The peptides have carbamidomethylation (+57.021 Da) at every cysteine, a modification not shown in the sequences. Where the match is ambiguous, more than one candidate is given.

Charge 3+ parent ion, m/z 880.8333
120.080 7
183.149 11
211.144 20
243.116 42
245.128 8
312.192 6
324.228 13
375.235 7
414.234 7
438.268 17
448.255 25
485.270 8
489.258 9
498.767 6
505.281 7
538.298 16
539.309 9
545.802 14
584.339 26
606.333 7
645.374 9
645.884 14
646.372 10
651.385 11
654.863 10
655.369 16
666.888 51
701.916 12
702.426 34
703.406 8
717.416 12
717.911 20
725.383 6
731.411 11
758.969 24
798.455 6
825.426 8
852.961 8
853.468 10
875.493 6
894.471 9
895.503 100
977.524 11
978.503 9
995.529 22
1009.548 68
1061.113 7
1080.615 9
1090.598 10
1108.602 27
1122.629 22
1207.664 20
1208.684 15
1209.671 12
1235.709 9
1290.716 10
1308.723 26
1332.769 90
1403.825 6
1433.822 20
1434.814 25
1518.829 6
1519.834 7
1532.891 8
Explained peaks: 895.503 is y7; 1332.769 is y11; 1009.548 is y8; 666.888 is y11²⁺; 1108.602 is b10; 1308.723 is b12; 584.339 is b6; 448.255 is y7²⁺; 1434.814 is y12 iso1; 995.529 is b9; 1122.629 is y9; 1433.822 is y12; 211.144 is internal PL; 717.911 is y12²⁺ iso1; 1207.664 is b11; 438.268 is internal PLLN; 538.298 is y4; 655.369 is b12²⁺ iso1; 545.802 is b10-H2O²⁺; 324.228 is internal PLL; 717.416 is y12²⁺; 731.411 is b7; 977.524 is b9-H2O; 183.149 is internal PL-CO; 651.385 is y5; 654.863 is b12²⁺; 1290.716 is b12-H2O; 1090.598 is b10-H2O; 489.258 is b9-H2O²⁺; 978.503 is b9-NH3; 1080.615 is a10; 894.471 is b8; 1235.709 is y10; 1532.891 is y13; 485.270 is b5; 245.128 is internal PF; 414.234 is b4; 120.080 is immonium F; 375.235 is y3; 505.281 is y8²⁺; 798.455 is y6; 312.192 is internal TPL
What it could be:
1. DKAVAVFYTIVTPLLNPFIYSLR [very high, 99%]
Mods: none; Formula: C128H198N28O32; Bonds covered: 17 of 22

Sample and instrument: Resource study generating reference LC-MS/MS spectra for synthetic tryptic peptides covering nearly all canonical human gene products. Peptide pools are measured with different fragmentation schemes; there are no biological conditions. Sample conditions: run type: standard. Spectra were acquired by HCD fragmentation. No biological sample was used; the peptides were synthesised.